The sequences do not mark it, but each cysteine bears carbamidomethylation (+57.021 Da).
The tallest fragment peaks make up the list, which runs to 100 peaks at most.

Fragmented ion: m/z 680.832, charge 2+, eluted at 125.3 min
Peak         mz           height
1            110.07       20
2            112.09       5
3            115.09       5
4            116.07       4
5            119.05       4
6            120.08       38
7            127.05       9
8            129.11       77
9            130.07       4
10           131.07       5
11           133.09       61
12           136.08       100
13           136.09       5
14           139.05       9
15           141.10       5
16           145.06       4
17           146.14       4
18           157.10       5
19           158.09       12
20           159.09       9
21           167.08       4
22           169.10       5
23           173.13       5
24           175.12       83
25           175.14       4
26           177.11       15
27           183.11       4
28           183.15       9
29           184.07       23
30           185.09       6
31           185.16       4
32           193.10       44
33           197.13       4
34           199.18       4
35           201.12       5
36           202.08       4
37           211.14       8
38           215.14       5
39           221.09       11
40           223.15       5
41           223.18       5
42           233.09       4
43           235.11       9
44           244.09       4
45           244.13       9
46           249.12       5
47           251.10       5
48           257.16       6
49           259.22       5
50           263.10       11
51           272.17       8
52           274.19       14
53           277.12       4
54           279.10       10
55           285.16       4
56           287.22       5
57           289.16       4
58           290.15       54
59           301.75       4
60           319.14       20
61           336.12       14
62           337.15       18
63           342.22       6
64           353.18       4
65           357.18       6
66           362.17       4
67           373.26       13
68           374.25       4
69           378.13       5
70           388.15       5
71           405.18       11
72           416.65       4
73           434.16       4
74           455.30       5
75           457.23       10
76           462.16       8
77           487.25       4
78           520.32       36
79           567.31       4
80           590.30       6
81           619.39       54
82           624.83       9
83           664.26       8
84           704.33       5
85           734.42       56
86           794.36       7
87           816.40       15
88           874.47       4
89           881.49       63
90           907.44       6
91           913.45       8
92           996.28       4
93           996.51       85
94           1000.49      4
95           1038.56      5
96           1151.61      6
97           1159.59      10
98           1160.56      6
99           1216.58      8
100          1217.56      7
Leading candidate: GSGYDFDVFVVR, very strong
Mods: none
Formula: C63H89N15O19
Intensity explained: 54%
Species: Homo sapiens
Observed mass: 1359.649 Da
Order not shown by the fragments: G1-S2
Fragment annotation:
ion	m/z
imm R-NH3	112.09
imm F	120.08
b2-H2O	127.05
imm Y	136.08
b2	145.06
y1-NH3	158.09
y1	175.12
b3-H2O	184.07
GY-CO internal	193.10
b3	202.08
GY internal	221.09
DF-CO internal	235.11
YD-CO internal	251.10
y2-NH3	257.16
DF internal	263.10
y2	274.19
YD internal	279.10
GYD internal	336.12
FDV internal	362.17
y3	373.26
DFD internal	378.13
b5-H2O	462.16
y4	520.32
y5	619.39
y6	734.42
y7	881.49
y8	996.51
y9	1159.59

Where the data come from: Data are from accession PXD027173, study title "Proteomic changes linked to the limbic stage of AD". The sample was prepared from Homo sapiens. Sample details: material: brain tissue, entorhinal cortex; clinical group: Alzheimer's disease (Braak stage III-IV); extract: NAS-d3 chemical acetylation, unenriched peptides (global proteome and acetylome). Proteins were cut into peptides with trypsin. Run on Q Exactive HF, fragmented with HCD.